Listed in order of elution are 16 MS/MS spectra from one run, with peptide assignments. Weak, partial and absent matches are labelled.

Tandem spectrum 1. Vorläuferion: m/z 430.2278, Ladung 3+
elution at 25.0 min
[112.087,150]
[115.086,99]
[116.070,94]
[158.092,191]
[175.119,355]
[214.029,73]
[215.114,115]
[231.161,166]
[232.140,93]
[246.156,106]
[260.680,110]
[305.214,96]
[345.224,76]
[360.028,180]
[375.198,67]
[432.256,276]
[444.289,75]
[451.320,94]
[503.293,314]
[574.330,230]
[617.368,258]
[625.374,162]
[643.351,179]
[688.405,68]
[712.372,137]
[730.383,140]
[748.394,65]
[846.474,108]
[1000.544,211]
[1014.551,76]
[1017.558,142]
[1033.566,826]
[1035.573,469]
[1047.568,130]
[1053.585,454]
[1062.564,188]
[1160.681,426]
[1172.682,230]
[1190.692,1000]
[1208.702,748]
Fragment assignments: y1 175.119, y5 503.293, y4 432.256, b3-H3PO4 617.368, y6 574.330, y1-NH3 158.092, y7-H3PO4 643.351, b1^2 231.161, imm. R-NH3 112.087, y8-H3PO4 730.383, y2-NH3 215.114, b6-H3PO4 846.474, intact tag 305.214, y2 232.140, y3 345.224, b4-H3PO4 688.405
Leading candidate: (tmtpro)-RSS(ph)AASLGR [high, 85%] / (tmtpro)-RS(ph)SAASLGR [very low, 15%]
Same sequence; the site is what is uncertain.
Mods: a TMTpro tag on the N-terminus and phosphorylation on S3; Precursor error: -0.4 ppm; Bond coverage: 7 of 8

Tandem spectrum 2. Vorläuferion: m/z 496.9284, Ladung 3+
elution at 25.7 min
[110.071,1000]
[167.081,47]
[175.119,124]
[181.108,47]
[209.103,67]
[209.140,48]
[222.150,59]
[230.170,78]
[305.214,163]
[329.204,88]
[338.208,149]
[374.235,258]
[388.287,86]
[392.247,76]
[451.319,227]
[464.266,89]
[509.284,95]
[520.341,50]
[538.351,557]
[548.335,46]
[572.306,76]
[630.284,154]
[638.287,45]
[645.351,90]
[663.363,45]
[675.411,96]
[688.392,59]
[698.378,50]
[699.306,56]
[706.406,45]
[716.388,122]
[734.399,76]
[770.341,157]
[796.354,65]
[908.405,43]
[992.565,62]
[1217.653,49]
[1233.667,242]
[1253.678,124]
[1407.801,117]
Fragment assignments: imm. H 110.071, y2 538.351, y1 451.319, intact tag 305.214, y3^2 338.208, b5-H3PO4 716.388, y3 675.411, y7^2 509.284, b4-H3PO4 645.351, prec-H3PO4^3 464.266, y3-H2O^2 329.204, int(AH) 209.103, b5-H2O 796.354, y2-H2O 520.341, int(AH-CO) 181.108, b3-H2O 638.287
Leading candidate: (tmtpro)-S(ph)PSSAHSK(tmtpro) [high, 95%]
Mods: a TMTpro tag on the N-terminus, phosphorylation on S1 and a TMTpro tag on K8; Precursor error: +0.2 ppm; Bond coverage: 4 of 7

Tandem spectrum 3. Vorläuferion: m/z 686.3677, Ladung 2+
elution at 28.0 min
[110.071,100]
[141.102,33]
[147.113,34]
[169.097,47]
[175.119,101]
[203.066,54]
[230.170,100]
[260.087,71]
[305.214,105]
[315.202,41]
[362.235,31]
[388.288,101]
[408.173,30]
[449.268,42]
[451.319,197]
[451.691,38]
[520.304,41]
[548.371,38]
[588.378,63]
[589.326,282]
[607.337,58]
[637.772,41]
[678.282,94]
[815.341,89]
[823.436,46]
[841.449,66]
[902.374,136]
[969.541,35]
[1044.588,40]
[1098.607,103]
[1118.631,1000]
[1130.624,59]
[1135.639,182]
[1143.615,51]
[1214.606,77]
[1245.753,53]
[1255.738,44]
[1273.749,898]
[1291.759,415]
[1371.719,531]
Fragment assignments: prec 1371.719, b4-H3PO4 589.326, y1 451.319, intact tag 305.214, imm. H 110.071, y2 588.378, b6-H3PO4 823.436, b2 449.268, b3 520.304, b1 362.235
Leading candidate: (tmtpro)-GSAS(ph)PHK(tmtpro) [high, 90%]
Mods: a TMTpro tag on the N-terminus, phosphorylation on S4 and a TMTpro tag on K7; Precursor error: +0.3 ppm; Bond coverage: 5 of 6

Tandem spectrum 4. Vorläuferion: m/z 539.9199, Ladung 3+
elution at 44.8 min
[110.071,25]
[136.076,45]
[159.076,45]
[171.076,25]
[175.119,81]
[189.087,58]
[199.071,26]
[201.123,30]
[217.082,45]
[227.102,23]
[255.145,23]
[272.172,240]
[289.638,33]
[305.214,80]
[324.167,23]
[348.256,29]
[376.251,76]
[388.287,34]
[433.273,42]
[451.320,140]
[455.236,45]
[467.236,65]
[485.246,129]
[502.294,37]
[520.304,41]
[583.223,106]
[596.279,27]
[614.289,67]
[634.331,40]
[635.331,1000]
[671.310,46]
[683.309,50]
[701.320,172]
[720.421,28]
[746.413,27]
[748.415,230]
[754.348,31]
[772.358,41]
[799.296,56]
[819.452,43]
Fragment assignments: b4 635.331, y2 272.172, b5 748.415, y7-H3PO4 701.320, y5-H3PO4 485.246, y5 583.223, y1 175.119, intact tag 305.214, b1 376.251, y6-H3PO4 614.289, int(SE-CO) 189.087, y7 799.296, int(AS) 159.076, int(SE) 217.082, b6 819.452, b2 433.273, y8-H3PO4 772.358, b3 520.304, b3-H2O 502.294, a1 348.256, a5 720.421, int(SE-H2O) 199.071, y2-NH3 255.145
Leading candidate: (tmtpro)-AGSDLASEGSS(ph)PR [high, 90%] / (tmtpro)-AGSDLASEGS(ph)SPR [very low, 10%]
Same sequence; the site is what is uncertain.
Mods: a TMTpro tag on the N-terminus and phosphorylation on S11; Precursor error: +0.7 ppm; Bond coverage: 9 of 12

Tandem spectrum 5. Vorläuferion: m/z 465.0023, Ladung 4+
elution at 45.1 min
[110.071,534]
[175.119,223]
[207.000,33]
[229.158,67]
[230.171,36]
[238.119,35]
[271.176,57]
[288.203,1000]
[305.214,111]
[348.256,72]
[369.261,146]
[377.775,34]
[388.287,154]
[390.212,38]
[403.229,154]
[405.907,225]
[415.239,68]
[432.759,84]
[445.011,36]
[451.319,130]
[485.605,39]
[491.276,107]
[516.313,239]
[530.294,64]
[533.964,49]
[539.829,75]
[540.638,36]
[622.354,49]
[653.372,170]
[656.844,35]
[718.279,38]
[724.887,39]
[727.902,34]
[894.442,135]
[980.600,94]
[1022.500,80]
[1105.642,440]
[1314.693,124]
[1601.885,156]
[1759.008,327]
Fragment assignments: y2 288.203, imm. H 110.071, y4 516.313, y1 175.119, y5 653.372, y3 403.229, b1^2 369.261, y8-H3PO4 894.442, intact tag 305.214, b3 980.600, y9-H3PO4 1022.500, y2-NH3 271.176, b6-H3PO4^2 622.354, y7-H3PO4^2 390.212
Leading candidate: (tmtpro)-K(tmtpro)QDS(ph)GHLDLR [very high, 99%]
Mods: a TMTpro tag on the N-terminus, a TMTpro tag on K1 and phosphorylation on S4; Precursor error: -0.1 ppm; Bond coverage: 7 of 9

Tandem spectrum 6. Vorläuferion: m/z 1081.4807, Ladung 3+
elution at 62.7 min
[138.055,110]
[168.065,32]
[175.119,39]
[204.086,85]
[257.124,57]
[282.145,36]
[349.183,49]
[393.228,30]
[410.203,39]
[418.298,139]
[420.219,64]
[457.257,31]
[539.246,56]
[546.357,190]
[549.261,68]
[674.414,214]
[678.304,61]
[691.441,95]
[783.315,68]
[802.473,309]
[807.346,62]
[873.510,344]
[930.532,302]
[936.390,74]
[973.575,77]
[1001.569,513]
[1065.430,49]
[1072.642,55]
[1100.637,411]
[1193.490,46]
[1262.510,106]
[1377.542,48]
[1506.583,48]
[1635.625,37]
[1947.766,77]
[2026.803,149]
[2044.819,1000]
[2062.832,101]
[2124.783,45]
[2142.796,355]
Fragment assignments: y18-H3PO4 2044.819, b7 1001.569, b8 1100.637, y18 2142.796, b5 873.510, b4 802.473, b6 930.532, b3 674.414, b2 546.357, b1 418.298, y11-H3PO4 1262.510, y17-H3PO4 1947.766, a7 973.575, y8 936.390, y5 549.261, y4 420.219, y7 807.346, y6 678.304, int(QQ) 257.124, int(PPSQE) 539.246, a8 1072.642, y9 1065.430, y3 349.183, y13-H3PO4 1506.583, y12-H3PO4 1377.542, y10 1193.490, y18-H2O 2124.783, y1 175.119, int(PPSQ) 410.203, y14-H3PO4 1635.625, int(PPS) 282.145
Leading candidate: (tmtpro)-IQQQAGAVPPSQEEDS(ph)QEEEEEASSR [very high, 99%]
Mods: a TMTpro tag on the N-terminus and phosphorylation on S16; Precursor error: -0.6 ppm; Bond coverage: 17 of 25

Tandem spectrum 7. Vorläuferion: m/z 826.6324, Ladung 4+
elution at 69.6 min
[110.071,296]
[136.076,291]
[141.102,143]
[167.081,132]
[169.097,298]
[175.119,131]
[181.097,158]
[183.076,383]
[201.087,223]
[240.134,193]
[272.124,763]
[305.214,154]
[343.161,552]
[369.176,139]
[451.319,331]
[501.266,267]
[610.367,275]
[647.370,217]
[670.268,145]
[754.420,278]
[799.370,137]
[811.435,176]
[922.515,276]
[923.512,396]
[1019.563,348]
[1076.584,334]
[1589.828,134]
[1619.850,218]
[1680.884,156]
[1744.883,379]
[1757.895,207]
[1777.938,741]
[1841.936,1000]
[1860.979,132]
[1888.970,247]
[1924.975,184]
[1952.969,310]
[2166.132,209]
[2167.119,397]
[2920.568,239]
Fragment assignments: y14 1841.936, b3 272.124, y14-CH4SO 1777.938, b4 343.161, b2-H2O 183.076, y13 1744.883, b2 201.087, int(AAP) 240.134, y15-H3PO4 1924.975, y13-CH4SO 1680.884, intact tag 305.214, int(PAAE) 369.176, y7 799.370, y1 175.119
Leading candidate: (ac)-SAAAAPAAEGEDTPT(ph)PPASEK(tmtpro)EPEM(ox)PGPR [low, 50%] / (ac)-SAAAAPAAEGEDT(ph)PTPPASEK(tmtpro)EPEM(ox)PGPR [low, 40%]
Same sequence; the site is what is uncertain.

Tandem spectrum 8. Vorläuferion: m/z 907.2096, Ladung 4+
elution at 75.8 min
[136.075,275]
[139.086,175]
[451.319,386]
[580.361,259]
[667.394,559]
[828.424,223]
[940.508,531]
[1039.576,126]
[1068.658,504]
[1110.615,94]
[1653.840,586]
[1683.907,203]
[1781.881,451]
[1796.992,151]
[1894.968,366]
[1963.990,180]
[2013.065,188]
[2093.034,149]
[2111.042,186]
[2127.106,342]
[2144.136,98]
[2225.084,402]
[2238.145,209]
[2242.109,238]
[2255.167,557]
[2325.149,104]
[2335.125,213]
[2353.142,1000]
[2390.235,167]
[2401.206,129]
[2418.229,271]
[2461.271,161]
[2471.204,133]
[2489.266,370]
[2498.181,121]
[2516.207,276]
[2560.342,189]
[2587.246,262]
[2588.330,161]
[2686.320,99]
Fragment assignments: b18 2353.142, y3 667.394, b18-H3PO4 2255.167, y5 940.508, b7-H3PO4 1068.658, b13 1781.881, b17 2225.084, y1 451.319, b20-H3PO4 2489.266, b14 1894.968, b17-H3PO4 2127.106, b19 2516.207, imm. Y 136.075, b19-H3PO4 2418.229, b20 2587.246, y2 580.361, b18-H2O 2335.125, b13-H3PO4 1683.907, b16-H3PO4 2013.065, b16 2111.042, b15-H2O 1963.990, b21-H3PO4 2588.330, b14-H3PO4 1796.992, b16-H2O 2093.034, y6 1039.576, b19-H2O 2498.181, a18 2325.149, b21 2686.320, y7 1110.615
Leading candidate: (tmtpro)-RRPVSVS(ph)PSSSQEISENQYAVIC(cam)SEK(tmtpro) [moderate, 65%] / (tmtpro)-RRPVS(ph)VSPSSSQEISENQYAVIC(cam)SEK(tmtpro) [very low, 10%] / (tmtpro)-RRPVSVSPSSS(ph)QEISENQYAVIC(cam)SEK(tmtpro) [very low, 5%]
Same sequence; the site is what is uncertain.

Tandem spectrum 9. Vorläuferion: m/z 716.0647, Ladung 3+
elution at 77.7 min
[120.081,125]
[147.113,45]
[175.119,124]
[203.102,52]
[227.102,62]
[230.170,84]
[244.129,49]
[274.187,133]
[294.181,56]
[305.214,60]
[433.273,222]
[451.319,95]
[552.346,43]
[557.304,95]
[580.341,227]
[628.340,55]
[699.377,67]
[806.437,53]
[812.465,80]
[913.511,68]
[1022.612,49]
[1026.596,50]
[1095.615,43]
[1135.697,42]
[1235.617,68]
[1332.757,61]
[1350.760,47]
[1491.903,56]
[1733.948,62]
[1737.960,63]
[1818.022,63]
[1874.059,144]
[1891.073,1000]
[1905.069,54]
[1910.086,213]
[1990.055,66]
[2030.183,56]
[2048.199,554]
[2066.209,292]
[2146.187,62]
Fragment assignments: y2 274.187, y1 175.119, y5 557.304, y8 812.465, y9 913.511, y7 699.377, prec 2146.187, intact tag 305.214, b9-H3PO4 1491.903, y6 628.340, y10 1026.596, b4-H3PO4 1022.612, y11-H3PO4 1095.615, b5-H3PO4 1135.697
Leading candidate: (tmtpro)-SEK(tmtpro)S(ph)LTLAAPGEVR [high, 85%] / (tmtpro)-S(ph)EK(tmtpro)SLTLAAPGEVR [very low, 10%]
Same sequence; the site is what is uncertain.
Mods: a TMTpro tag on the N-terminus, a TMTpro tag on K3 and phosphorylation on S4; Precursor error: +1.4 ppm; Bond coverage: 8 of 13

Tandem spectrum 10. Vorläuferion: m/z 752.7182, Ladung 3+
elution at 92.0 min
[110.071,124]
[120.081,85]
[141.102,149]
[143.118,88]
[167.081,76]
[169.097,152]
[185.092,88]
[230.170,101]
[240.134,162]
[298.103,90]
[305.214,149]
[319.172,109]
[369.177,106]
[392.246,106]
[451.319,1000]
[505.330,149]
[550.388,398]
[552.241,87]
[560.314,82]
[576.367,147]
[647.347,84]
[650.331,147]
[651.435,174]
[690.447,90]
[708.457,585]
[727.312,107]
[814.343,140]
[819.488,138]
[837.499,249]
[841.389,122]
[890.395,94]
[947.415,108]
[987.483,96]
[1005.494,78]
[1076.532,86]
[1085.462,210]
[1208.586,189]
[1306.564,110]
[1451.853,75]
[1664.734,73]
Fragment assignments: y1 451.319, y4 708.457, y2 550.388, y5 837.499, b10-H3PO4 1208.586, y3 651.435, intact tag 305.214, b4-H2O 814.343, y5-H2O 819.488, b10 1306.564, b3-H2O 727.312, b1 392.246, y4-H2O 690.447, b3-H3PO4 647.347, b2-H2O 560.314
Leading candidate: (tmtpro)-SWS(ph)SSTTAGGLEGTVK(tmtpro) [low, 55%] / (tmtpro)-SWSS(ph)STTAGGLEGTVK(tmtpro) [very low, 20%] / (tmtpro)-S(ph)WSSSTTAGGLEGTVK(tmtpro) [very low, 20%]
Same sequence; the site is what is uncertain.

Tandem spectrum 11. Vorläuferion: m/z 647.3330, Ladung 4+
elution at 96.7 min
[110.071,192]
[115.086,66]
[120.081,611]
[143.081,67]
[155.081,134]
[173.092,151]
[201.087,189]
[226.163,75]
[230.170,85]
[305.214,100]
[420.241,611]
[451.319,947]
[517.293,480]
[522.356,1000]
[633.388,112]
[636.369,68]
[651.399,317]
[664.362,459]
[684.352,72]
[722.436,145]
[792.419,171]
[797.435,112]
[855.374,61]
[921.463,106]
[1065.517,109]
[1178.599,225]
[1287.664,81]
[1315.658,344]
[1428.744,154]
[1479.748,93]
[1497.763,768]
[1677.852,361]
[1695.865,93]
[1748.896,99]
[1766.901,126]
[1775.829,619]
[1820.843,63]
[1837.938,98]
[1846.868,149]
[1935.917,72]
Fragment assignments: y2 522.356, y1 451.319, b11-H3PO4 1497.763, b13-H2O 1775.829, b1 420.241, imm. F 120.081, b2 517.293, b3 664.362, b9 1315.658, y3 651.399, b8 1178.599, imm. H 110.071, int(AE) 201.087, b4 792.419, b10 1428.744, int(TA) 173.092, b14-H2O 1846.868, y4 722.436, int(TA-H2O) 155.081, b14-H3PO4 1766.901, y3-H2O 633.388, b7 1065.517, b5 921.463, intact tag 305.214, b15-H3PO4 1837.938, b13-H3PO4 1695.865, a9 1287.664, y1^2 226.163, b15 1935.917, a3 636.369, int(AA) 143.081, int(AA-CO) 115.086
Leading candidate: (tmtpro)-DPFQESGLHLS(ph)PTAAEAK(tmtpro) [high, 85%] / (tmtpro)-DPFQESGLHLSPT(ph)AAEAK(tmtpro) [very low, 15%]
Same sequence; the site is what is uncertain.
Mods: a TMTpro tag on the N-terminus, phosphorylation on S11 and a TMTpro tag on K18; Precursor error: +0.2 ppm; Bond coverage: 13 of 17

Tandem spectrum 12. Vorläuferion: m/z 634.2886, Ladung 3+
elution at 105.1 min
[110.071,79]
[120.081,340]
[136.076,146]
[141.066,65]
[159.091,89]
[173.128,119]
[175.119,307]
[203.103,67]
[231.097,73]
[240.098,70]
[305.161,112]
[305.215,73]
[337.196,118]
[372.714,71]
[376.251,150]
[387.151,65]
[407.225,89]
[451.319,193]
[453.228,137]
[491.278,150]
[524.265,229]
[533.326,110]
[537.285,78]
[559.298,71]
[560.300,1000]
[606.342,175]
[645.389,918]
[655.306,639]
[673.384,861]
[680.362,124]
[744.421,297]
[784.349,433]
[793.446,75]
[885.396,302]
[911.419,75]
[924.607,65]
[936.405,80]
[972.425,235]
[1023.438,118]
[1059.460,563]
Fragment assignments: b3-H3PO4 560.300, b4-H3PO4 673.384, y5 655.306, y9 1059.460, y6 784.349, imm. F 120.081, y1 175.119, y7 885.396, b5-H3PO4 744.421, y8 972.425, y4 524.265, b1 376.251, b2 491.278, y3 453.228, y2-NH3 305.161, b6-H2O 911.419, int(TE) 231.097, intact tag 305.215, int(TE-CO) 203.103
Leading candidate: (tmtpro)-ADS(ph)LASSTEMAMFR [very high, 99%]
Mods: a TMTpro tag on the N-terminus and phosphorylation on S3; Precursor error: +0.4 ppm; Bond coverage: 10 of 13

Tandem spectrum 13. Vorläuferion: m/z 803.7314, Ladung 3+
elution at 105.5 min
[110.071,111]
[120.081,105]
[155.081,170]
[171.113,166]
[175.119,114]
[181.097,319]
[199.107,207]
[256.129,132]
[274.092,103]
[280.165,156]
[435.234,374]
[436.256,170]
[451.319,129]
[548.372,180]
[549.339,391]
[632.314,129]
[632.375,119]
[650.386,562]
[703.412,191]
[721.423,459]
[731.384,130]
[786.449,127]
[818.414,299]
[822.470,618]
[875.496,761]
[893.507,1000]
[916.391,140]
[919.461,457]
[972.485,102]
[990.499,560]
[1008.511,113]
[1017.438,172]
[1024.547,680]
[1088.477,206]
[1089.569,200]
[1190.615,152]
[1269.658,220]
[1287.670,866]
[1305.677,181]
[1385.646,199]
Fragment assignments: b6 893.507, y12-H3PO4 1287.670, b6-H2O 875.496, b7 1024.547, b5 822.470, b3 650.386, y9-H3PO4 990.499, b4 721.423, y8-H3PO4 919.461, b2 549.339, y3 435.234, int(PT-H2O) 181.097, y7-H3PO4 818.414, int(PT) 199.107, y9 1088.477, y10-H3PO4 1089.569, y12 1385.646, b4-H2O 703.412, y8 1017.438, b1 436.256, int(VA) 171.113, y11-H3PO4 1190.615, y7 916.391, y6-H3PO4 731.384, y5-H3PO4 632.314, b3-H2O 632.375, y1 175.119
Leading candidate: (tmtpro)-MLTATAMPTVATSVQS(ph)PYR [very high, 99%]
Mods: a TMTpro tag on the N-terminus and phosphorylation on S16; Precursor error: -3.4 ppm; Bond coverage: 12 of 18

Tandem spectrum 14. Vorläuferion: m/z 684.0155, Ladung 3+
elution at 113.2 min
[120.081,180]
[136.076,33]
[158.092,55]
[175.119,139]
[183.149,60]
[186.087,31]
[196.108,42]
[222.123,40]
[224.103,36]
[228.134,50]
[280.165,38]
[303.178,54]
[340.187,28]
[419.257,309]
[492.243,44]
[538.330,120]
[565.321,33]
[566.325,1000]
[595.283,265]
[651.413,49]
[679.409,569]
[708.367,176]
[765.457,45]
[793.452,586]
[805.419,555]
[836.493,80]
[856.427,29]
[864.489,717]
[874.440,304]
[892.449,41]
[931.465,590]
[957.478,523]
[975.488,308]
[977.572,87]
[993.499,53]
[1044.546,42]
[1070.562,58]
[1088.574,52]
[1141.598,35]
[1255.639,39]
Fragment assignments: b2 566.325, b5 864.489, b4 793.452, b3 679.409, y6 805.419, b1 419.257, y8-H3PO4 975.488, y7-H2O 874.440, y4 595.283, imm. F 120.081, y5 708.367, y1 175.119, a2 538.330, b6 977.572, a5 836.493, y1-NH3 158.092, y2 303.178, y9-H3PO4 1088.574, int(LN) 228.134, a3 651.413, a4 765.457, y7 892.449, imm. Y 136.076, int(NA) 186.087, int(PIE) 340.187
Leading candidate: (tmtpro)-NFLNALT(ph)SPIEYQR [moderate, 65%] / (tmtpro)-NFLNALTS(ph)PIEYQR [very low, 35%]
Same sequence; the site is what is uncertain.

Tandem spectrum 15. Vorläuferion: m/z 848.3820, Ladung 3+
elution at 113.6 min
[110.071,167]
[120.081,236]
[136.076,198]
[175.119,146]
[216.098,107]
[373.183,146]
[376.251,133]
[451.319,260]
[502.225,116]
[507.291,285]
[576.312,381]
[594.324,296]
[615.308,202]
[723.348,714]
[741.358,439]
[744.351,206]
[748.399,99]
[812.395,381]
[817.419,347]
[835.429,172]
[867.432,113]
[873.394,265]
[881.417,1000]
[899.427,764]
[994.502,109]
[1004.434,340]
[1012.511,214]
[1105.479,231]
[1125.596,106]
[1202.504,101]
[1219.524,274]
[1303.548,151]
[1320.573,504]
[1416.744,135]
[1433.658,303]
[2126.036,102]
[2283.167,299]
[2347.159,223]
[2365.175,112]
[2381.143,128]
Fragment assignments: b6-H2O 881.417, b6 899.427, b4-H2O 723.348, y11-H3PO4 1320.573, b4 741.358, b3-H2O 576.312, b5 812.395, y8-H3PO4 1004.434, y12-H3PO4 1433.658, b3 594.324, b2 507.291, y10-H3PO4 1219.524, y7-H3PO4 873.394, y9-H3PO4 1105.479, b7 1012.511, y6-H3PO4 744.351, y5-H3PO4 615.308, b6-CH4SO 835.429, y1 175.119, y3-H3PO4 373.183, b1 376.251, y4-H3PO4 502.225, b7-H2O 994.502, int(TN) 216.098, b8 1125.596, b5-CH4SO 748.399
Leading candidate: (tmtpro)-AMSM(ox)ASILTNTMEELEES(ph)R [very high, 99%]
Mods: a TMTpro tag on the N-terminus, oxidation on M4 and phosphorylation on S18; Precursor error: -3.3 ppm; Bond coverage: 9 of 18

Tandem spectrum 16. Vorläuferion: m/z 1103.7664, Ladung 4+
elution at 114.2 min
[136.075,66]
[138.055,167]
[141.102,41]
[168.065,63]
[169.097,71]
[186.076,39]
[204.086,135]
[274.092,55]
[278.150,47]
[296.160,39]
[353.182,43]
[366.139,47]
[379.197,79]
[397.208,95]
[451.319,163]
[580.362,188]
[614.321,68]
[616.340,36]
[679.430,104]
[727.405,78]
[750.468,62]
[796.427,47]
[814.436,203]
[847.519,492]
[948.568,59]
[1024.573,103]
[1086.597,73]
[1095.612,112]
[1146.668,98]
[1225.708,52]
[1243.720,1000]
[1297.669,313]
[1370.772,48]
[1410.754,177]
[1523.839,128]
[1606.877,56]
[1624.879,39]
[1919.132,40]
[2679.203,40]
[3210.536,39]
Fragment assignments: y9 1243.720, y5 847.519, b10 1297.669, b5 814.436, y2 580.362, b11 1410.754, y1 451.319, b12 1523.839, b8 1095.612, y3 679.430, b7 1024.573, y8 1146.668, int(PPTT) 397.208, b4 727.405, int(PA) 169.097, b3 614.321, imm. Y 136.075, y4 750.468, y6 948.568, b13-H2O 1606.877, y9-H2O 1225.708, b5-H2O 796.427, int(PPT-H2O) 278.150, int(PA-CO) 141.102, int(PPT) 296.160, b13 1624.879
Leading candidate: (tmtpro)-GHDLSPLASDILTNTS(ph)GS(ph)MDEGDDYLPPTTPAVEK(tmtpro) [very low, 25%] / (tmtpro)-GHDLSPLASDILTNT(ph)SGS(ph)MDEGDDYLPPTTPAVEK(tmtpro) [very low, 15%] / (tmtpro)-GHDLSPLASDILTNT(ph)S(ph)GSMDEGDDYLPPTTPAVEK(tmtpro) [very low, 15%] / (tmtpro)-GHDLSPLASDILTNTSGS(ph)MDEGDDY(ph)LPPTTPAVEK(tmtpro) [very low, 10%]
Same sequence; the site is what is uncertain.

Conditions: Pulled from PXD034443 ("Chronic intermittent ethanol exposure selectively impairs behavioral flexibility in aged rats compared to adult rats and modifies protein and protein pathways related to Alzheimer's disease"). The sample was sourced from Rattus norvegicus. Experimental condition: material: hippocampus; time: young adult (8 weeks old at start); extract: phosphopeptide enrichment; tmt mix: ethanol gavage and water gavage rats; fraction: 3. The proteins were cleaved with trypsin. Which instrument? Q Exactive HF.